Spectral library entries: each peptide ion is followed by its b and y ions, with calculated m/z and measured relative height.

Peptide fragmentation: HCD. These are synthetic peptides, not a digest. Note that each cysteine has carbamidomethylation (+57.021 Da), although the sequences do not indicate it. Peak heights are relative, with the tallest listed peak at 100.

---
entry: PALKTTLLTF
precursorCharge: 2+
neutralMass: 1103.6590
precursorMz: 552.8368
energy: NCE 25
mz_values: [166.086,169.097,267.134,282.181,363.231,380.218,410.276,419.773,470.297,493.302,511.324,594.350,612.372,695.397,725.456,823.492,838.540,936.576,939.587,1007.614]
intensity_values: [38,14,100,6,3,6,5,17,74,2,2,2,3,1,16,4,62,10,19,5]
ann: ["y1","b2","y2","b3","b7^2","y3","b4","b8^2","b9^2","y4","b5","y5","b6","y6","b7","y7","b8","y8","b9","y9"]

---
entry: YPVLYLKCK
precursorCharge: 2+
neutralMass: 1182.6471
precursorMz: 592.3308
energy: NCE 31
mz_values: [147.113,261.123,307.143,360.192,412.739,435.238,462.273,473.276,510.799,548.323,636.339,711.386,749.423,824.470,877.518,923.538,1020.591]
intensity_values: [5,34,22,18,4,16,7,13,100,17,3,46,3,70,2,50,18]
ann: ["y1","b2","y2","b3","y6^2","y3","y7^2","b4","y8^2","y4","b5","y5","b6","y6","b7","y7","y8"]

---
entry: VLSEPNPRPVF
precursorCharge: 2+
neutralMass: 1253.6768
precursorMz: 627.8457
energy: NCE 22
mz_values: [166.086,213.160,265.155,300.192,362.207,413.732,429.234,478.253,518.309,521.769,545.306,578.311,615.361,640.330,729.404,826.457,893.484,955.500,1042.532,1089.605,1155.616]
intensity_values: [13,34,1,9,9,26,21,2,2,7,7,9,15,6,4,100,9,9,65,2,4]
ann: ["y1","b2","y2","b3","y3","y7^2","b4","y8^2","y4","y9^2","b10^2","y10^2","y5","b6","y6","y7","b8","y8","y9","b10","y10"]